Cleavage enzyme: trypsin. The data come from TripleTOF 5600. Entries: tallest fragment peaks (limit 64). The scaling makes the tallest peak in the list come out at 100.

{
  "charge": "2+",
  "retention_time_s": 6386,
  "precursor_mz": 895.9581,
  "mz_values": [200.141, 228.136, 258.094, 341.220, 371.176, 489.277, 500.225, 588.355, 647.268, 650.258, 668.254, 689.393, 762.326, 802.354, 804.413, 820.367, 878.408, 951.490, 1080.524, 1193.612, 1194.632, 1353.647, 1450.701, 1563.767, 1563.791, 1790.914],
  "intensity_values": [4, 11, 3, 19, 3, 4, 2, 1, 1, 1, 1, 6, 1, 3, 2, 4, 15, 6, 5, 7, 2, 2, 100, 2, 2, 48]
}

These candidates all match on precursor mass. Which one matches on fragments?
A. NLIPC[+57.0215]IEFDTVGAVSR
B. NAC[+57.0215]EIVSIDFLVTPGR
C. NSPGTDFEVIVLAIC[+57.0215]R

Candidate A. The counts of b and y ions that match are 12 for A, 0 for B and 0 for C.

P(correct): 99%
Fragment assignments:
- y5+, 489.277
- y6+, 588.355
- y7+, 689.393
- y8+, 804.413
- y9+, 951.490
- y10+, 1080.524
- y11+, 1193.612
- y12+, 1353.647
- y13+, 1450.701
- y14+, 1563.791
- b2+, 228.136
- b3+, 341.220
- a2+, 200.141
- precursor+, 1790.914
- IPC[+57.0215] internal, 371.176